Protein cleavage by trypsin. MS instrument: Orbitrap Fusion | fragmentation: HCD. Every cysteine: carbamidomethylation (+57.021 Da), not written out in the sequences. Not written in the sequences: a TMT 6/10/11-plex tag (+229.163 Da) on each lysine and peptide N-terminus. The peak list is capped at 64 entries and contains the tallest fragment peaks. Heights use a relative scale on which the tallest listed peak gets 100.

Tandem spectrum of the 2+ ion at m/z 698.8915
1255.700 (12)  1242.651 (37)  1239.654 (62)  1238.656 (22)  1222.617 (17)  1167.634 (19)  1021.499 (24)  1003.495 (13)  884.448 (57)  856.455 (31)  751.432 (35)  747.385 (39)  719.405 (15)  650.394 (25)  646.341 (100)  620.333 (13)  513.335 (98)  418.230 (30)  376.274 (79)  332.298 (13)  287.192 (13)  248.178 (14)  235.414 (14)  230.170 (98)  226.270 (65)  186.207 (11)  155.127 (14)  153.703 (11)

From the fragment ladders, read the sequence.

A neutral mass of 1395.768 Da follows from the precursor at m/z 698.8915 with charge 2+.

y ladder as read from the C-terminus, with water plus a proton (19.018) as the base:
y1 376.274: +357.256 = K(+229.16)
y2 513.335: +137.061 = H
y3 650.394: +137.059 = H
y4 751.432: +101.038 = T
From the last y ion up to MH+: 645.34 = residues left unassigned

b ladder from the N-terminus, baseline proton = 1.007:
b1 287.192: +286.185 = G with the terminal +229.16
b2 418.230: +131.038 = M
b4 646.341: +228.111 = a gap (could be D + L/I, or E + V, or M + P, in either order)
b5 747.385: +101.044 = T
b6 884.448: +137.063 = H
b7 1021.499: +137.051 = H
Step from the final b ion to the whole peptide (MH+ - H2O): 357.27 = K(+229.16)

Together the steps give GM[gap 228.111]THHK, with each open stretch written as its mass.

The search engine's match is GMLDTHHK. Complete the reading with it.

Gap 228.111 -> LD (228.111)
The peptide's calculated mass is 1395.770 Da.

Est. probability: 99%
Matched peaks: 230.170 -> tag ion, 287.192 -> b1, 376.274 -> y1, 418.230 -> b2, 513.335 -> y2, 646.341 -> b4, 650.394 -> y3, 747.385 -> b5, 751.432 -> y4, 856.455 -> a6, 884.448 -> b6, 1003.495 -> b7-H2O, 1021.499 -> b7